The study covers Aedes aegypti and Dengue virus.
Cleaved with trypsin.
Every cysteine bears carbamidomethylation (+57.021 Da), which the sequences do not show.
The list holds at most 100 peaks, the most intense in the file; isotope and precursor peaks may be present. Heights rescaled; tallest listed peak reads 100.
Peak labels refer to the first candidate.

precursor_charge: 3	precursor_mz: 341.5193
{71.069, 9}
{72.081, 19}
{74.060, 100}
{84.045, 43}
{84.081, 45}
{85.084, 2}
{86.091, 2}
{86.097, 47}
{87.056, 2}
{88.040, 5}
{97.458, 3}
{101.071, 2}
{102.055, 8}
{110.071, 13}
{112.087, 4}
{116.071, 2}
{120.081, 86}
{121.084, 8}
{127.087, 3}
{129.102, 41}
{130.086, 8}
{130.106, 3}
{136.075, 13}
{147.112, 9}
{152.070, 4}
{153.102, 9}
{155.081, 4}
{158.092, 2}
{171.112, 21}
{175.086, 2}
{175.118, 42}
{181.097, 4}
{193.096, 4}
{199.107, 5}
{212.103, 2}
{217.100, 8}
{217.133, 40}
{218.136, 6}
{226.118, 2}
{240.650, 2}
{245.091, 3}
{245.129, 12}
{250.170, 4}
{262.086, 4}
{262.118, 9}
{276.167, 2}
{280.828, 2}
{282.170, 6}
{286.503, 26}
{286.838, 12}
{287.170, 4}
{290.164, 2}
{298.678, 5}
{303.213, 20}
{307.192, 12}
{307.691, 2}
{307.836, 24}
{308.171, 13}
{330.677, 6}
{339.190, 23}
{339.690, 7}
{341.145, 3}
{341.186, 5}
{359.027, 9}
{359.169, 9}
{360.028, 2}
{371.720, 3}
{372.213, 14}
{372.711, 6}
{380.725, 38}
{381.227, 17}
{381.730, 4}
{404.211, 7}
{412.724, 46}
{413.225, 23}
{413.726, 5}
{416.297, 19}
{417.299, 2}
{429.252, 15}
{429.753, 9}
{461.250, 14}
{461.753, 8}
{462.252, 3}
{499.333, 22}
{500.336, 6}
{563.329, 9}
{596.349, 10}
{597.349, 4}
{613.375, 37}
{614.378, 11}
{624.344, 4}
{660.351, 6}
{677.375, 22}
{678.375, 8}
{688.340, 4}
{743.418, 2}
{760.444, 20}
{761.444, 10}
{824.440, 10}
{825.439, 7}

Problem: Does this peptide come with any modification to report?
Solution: Yes, record oxidation on M5.

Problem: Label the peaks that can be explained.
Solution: 175.118 y1 +R; 303.213 y2 +K; 416.297 y3 +L; 563.329 y4 +M[+15.9949]; 282.170 y4++; 677.375 y5 +N; 339.190 y5++; 824.440 y6 +F; 412.724 y6++; 461.250 y7++ +P; 307.836 y7+++; 199.107 b2 +TP; 158.092 y1-NH3; 499.333 y4-CH4SO; 250.170 y4-CH4SO++; 613.375 y5-CH4SO; 660.351 y5-NH3; 307.192 y5-CH4SO++; 330.677 y5-NH3++; 760.444 y6-CH4SO; 380.725 y6-CH4SO++; 404.211 y6-NH3++; 429.252 y7-CH4SO++; 181.097 b2-H2O; 74.060 a1; 171.112 a2; 217.133 internal-PF-CO; 245.129 internal-PF; 262.086 internal-NM[+15.9949]; 262.118 internal-FN; 359.169 internal-PFN; 84.081 K-NH3 immonium; 86.097 L/I immonium; 87.056 N immonium; 112.087 R-NH3 immonium; 120.081 F immonium; 85.084 K-NH3 immonium isotope; 121.084 F immonium isotope; 218.136 internal-PF-CO isotope; 307.691 y5-CH4SO++ isotope; 308.171 y7+++ isotope; 339.690 y5++ isotope; 381.227 y6-CH4SO++ isotope; 381.730 y6-CH4SO++ 2nd isotope; 413.225 y6++ isotope; 413.726 y6++ 2nd isotope; 417.299 y3 isotope; 429.753 y7-CH4SO++ isotope; 461.753 y7++ isotope; 462.252 y7++ 2nd isotope; 500.336 y4-CH4SO isotope; 614.378 y5-CH4SO isotope; 678.375 y5 isotope; 761.444 y6-CH4SO isotope; 825.439 y6 isotope

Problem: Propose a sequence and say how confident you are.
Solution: TPFNM[+15.9949]LKR - confident, 99%